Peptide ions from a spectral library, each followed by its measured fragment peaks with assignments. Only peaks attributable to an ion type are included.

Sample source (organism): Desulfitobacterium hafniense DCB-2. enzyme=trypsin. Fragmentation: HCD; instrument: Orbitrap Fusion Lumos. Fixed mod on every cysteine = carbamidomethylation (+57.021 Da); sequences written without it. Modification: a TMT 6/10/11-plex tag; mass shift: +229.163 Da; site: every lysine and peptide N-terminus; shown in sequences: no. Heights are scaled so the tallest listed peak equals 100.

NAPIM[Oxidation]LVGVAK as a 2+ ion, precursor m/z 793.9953
183.1504 13 int(PI-CO)
211.1455 12 int(PI)
230.1718 90 whole tag
316.2203 36 a(1)
344.2159 100 b(1)
358.1826 9 int(PIM[Oxidation])
376.2785 37 y(1)
387.2582 61 a(2)
415.2536 89 b(2)
447.3164 48 y(2)
512.3070 17 b(3)
546.3854 16 y(3)
597.3972 35 a(4)
603.4076 62 y(4)
625.3920 36 b(4)
702.4766 33 y(5)
708.4290 31 b(5)-CH4SO
761.9953 88 precursor-CH4SO++
772.4284 10 b(5)
815.5605 21 y(6)
821.5137 24 b(6)-CH4SO
885.5135 9 b(6)
898.5995 35 y(7)-CH4SO
920.5830 22 b(7)-CH4SO
977.6034 22 b(8)-CH4SO
1041.6068 9 b(8)
1076.6708 10 b(9)-CH4SO
1108.7362 47 y(9)-CH4SO
1147.7059 7 b(10)-CH4SO
1179.7714 14 y(10)-CH4SO
Confidence: 99%

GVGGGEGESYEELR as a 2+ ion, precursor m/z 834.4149
136.0769 48 imm. Y
158.0938 28 y(1)-NH3
175.1205 80 y(1)
187.0729 17 int(GE)
230.1721 64 whole tag
259.1991 19 a(1)
271.1788 25 y(2)-NH3
287.1943 60 b(1)
288.2055 100 y(2)
358.2686 52 a(2)
386.2640 33 b(2)
417.2493 32 y(3)
443.2861 18 b(3)
500.3081 18 b(4)
557.3300 24 b(5)
658.3785 24 a(6)
686.3734 59 b(6)
743.3955 40 b(7)
796.3898 54 y(6)
844.4438 31 a(8)
872.4390 73 b(8)
931.4762 20 a(9)
941.4608 42 b(9)-H2O
959.4714 70 b(9)
982.4551 60 y(8)
1094.5413 24 a(10)
1122.5360 28 b(10)
1168.5198 17 y(10)
1225.5415 21 y(11)
1251.5787 45 b(11)
1282.5634 73 y(12)
1352.6272 18 a(12)
1380.6218 43 b(12)
Confidence: 99%

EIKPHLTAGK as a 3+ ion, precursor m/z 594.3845
207.1262 7 int(PH-CO)
230.1727 100 whole tag
235.1215 24 int(PH)
331.2217 16 a(1)
359.2171 45 b(1)
376.2802 11 y(1)
415.2861 36 b(3)++
433.3026 32 y(2)
444.3074 10 a(2)
472.3027 21 b(2)
504.3405 36 y(3)
532.3435 68 b(5)++
588.8862 14 b(6)++
589.3875 14 b(6)++ iso1
605.3892 68 y(4)
718.4746 30 y(5)
829.5645 10 b(3)
855.5350 10 y(6)
952.5883 34 y(7)
Confidence: 99%

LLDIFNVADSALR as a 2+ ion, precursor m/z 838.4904
120.0817 19 imm. F
158.0936 11 y(1)-NH3
175.1202 48 y(1)
230.1719 100 whole tag
262.1202 12 int(FN)
271.1785 14 y(2)-NH3
315.2619 30 a(1)
343.2571 48 b(1)
359.2440 7 y(3)
446.2756 96 y(4)
456.3420 19 b(2)
571.3701 98 b(3)
632.3393 10 y(6)
684.4548 41 b(4)
731.4059 6 y(7)
803.5294 6 a(5)
828.4239 9 y(8)-NH3
831.5239 26 b(5)
845.4559 8 y(8)
945.5674 55 b(6)
992.5217 30 y(9)
1044.6367 13 b(7)
1088.5773 6 y(10)-NH3
1105.6074 71 y(10)
1115.6735 7 b(8)
1220.6349 30 y(11)
1230.7012 17 b(9)
1333.7196 38 y(12)
Confidence: 99%

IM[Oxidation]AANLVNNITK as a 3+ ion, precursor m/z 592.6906
214.1205 3 int(VN)
229.0951 10 int(NN)
230.1722 19 whole tag
315.2624 7 a(1)
343.2577 8 b(1)
376.2795 27 y(1)
426.2956 3 b(2)-CH4SO
477.3280 100 y(2)
490.2947 12 b(2)
497.3334 5 b(3)-CH4SO
533.3370 4 a(3)
561.3323 28 b(3)
568.3712 7 b(4)-CH4SO
590.4133 17 y(3)
632.3700 19 b(4)
682.4151 28 b(5)-CH4SO
687.4307 3 y(4)-NH3
704.4572 11 y(4)
718.4187 5 a(5)
746.4137 81 b(5)
795.5002 14 b(6)-CH4SO
801.4745 12 y(5)-NH3
818.5007 21 y(5)
831.5038 7 a(6)
859.4987 34 b(6)
894.5691 4 b(7)-CH4SO
958.5681 7 b(7)
Confidence: 99%